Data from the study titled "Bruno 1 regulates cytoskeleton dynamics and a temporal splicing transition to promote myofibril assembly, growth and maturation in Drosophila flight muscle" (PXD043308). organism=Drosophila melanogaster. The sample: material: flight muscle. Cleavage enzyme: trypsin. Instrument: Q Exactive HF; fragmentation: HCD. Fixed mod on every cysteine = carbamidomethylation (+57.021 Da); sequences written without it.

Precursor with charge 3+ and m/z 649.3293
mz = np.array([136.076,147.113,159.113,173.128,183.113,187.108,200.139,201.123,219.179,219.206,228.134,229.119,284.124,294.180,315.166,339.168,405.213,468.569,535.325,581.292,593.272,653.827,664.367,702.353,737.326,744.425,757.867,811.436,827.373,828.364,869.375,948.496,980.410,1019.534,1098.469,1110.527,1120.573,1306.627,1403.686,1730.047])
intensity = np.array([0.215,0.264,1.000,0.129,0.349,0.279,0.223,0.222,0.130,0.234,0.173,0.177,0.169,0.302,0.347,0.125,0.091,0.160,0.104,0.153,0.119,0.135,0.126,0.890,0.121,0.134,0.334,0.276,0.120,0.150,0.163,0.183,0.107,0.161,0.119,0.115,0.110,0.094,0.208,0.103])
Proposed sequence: SVQVEPGETAHFEIQFK
Certainty: near certain, 99%
Modifications: none | Theoretical neutral mass: 1944.9581 Da | Precursor error: +4.1 ppm | Bond coverage: 12 of 16 | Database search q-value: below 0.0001 | Protein match: Protein Obscurin (Obsc, A8DYP0) | Organism: Drosophila melanogaster | Precursor neutral mass: 1944.966 Da | Residues whose order the peaks leave open: S1-V2, V4-E5, G7-E8, I14-Q15
Peak assignments: 147.113 [y1] | 294.180 [y2] | 535.325 [y4] | 664.367 [y5] | 811.436 [y6] | 948.496 [y7] | 1019.534 [y8] | 1120.573 [y9] | 653.827 [y11^2+] | 1403.686 [y12] | 702.353 [y12^2+] | 187.108 [b2] | 315.166 [b3] | 405.213 [y3-17] | 757.867 [y13-18^2+] | 159.113 [a2] | 200.139 [internal-VQ-28] | 201.123 [internal-VE-28] | 228.134 [internal-VQ] | 229.119 [internal-VE] | 284.124 [internal-EPG] | 593.272 [internal-PGETAH]